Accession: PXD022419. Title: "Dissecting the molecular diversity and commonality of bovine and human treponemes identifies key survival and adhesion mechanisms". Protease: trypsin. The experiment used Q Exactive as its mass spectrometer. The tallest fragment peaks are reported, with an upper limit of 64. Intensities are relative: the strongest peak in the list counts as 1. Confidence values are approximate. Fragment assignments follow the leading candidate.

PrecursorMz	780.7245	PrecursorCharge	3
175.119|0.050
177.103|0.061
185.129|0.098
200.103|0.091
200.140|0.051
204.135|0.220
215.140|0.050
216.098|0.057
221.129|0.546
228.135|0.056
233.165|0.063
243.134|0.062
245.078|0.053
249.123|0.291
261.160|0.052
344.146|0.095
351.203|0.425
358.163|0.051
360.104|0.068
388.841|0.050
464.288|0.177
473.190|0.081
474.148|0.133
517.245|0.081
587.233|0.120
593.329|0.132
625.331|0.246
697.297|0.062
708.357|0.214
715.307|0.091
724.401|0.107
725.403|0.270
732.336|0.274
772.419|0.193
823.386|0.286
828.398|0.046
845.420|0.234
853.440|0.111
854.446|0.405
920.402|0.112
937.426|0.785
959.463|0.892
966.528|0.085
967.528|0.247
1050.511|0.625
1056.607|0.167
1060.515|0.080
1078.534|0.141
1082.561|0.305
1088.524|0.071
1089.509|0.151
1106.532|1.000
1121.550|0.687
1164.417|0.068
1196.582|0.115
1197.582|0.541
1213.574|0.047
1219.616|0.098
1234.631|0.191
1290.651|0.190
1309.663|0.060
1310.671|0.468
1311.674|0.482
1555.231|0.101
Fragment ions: 185.129 [internal-LA]; 200.140 [internal-NI-CO]; 204.135 [y2]; 215.140 [internal-IT]; 216.098 [internal-TN]; 228.135 [internal-NI]; 233.165 [internal-FL-CO]; 243.134 [internal-EL]; 245.078 [internal-DE]; 261.160 [internal-FL]; 351.203 [y3]; 358.163 [internal-DEL]; 360.104 [internal-DDE]; 464.288 [y4]; 473.190 [internal-DDEL]; 474.148 [internal-NDDE]; 517.245 [b4]; 593.329 [y5]; 708.357 [y6]; 715.307 [b6-NH3]; 732.336 [b6]; 823.386 [y7]; 828.398 [b7-NH3]; 845.420 [b7]; 920.402 [y8-NH3]; 937.426 [y8]; 959.463 [b9]; 1050.511 [y9]; 1060.515 [b19-NH3++]; 1078.534 [a10]; 1088.524 [b10-H2O]; 1089.509 [b10-NH3]; 1106.532 [b10]; 1121.550 [y10]; 1219.616 [b11]; 1234.631 [y11]; 1290.651 [b12]
Hits:
1. KDC[Carbamidomethyl]ITNIGGFLALNDDELFGK, 99%
PTMs: carbamidomethylation on C3; Elemental formula: C103H162N26O34S; Calculated mass: 2339.1467 Da; Mass error: +2.1 ppm; Share of listed intensity explained: 60%; Protein: Tyrosine phenol-lyase (tpl, A0A0B7GY79); Protein positions: 263-283; Residues whose order the peaks leave open: K1-I4, T5-N6, G20-K21
Likely interfering peptide: TFLDDLEVSSLYR, 2+, precursor 779.40. Ions: 175.119 [y1]; 249.123 [b2]; 625.331 [y5]; 724.401 [y6]; 853.440 [y7]; 966.528 [y8]; 1196.582 [y10]; 1309.663 [y11]